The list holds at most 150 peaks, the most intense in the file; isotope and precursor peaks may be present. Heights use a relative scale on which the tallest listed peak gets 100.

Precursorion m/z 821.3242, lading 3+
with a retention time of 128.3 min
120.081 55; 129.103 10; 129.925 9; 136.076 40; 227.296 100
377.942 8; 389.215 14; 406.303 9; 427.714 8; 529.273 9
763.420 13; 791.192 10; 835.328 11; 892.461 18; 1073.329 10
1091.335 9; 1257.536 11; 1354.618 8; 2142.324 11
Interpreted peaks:
389.215  y3
763.420  y6
892.461  y7
1091.335  b9
129.103  y1-H2O
1354.618  y11-NH3
1073.329  b9-H2O
120.081  imm. F
136.076  imm. Y
Assignment: QC[+45.9877]EGSLC[+45.9877]YDFSNMENFLNQK
Assignment confidence: 0.60
Other contenders: none

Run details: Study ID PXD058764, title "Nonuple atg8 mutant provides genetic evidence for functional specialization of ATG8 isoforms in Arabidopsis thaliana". Sampled organism(s): Arabidopsis thaliana. Conditions of this sample: strain: Col-0; material: seedlings, 7-day-old; extract: streptavidin pull-down of biotinylated proteins, on-bead trypsin digest. The peptides result from digestion with trypsin. The instrument was Orbitrap Exploris 480, and the fragmentation method was HCD.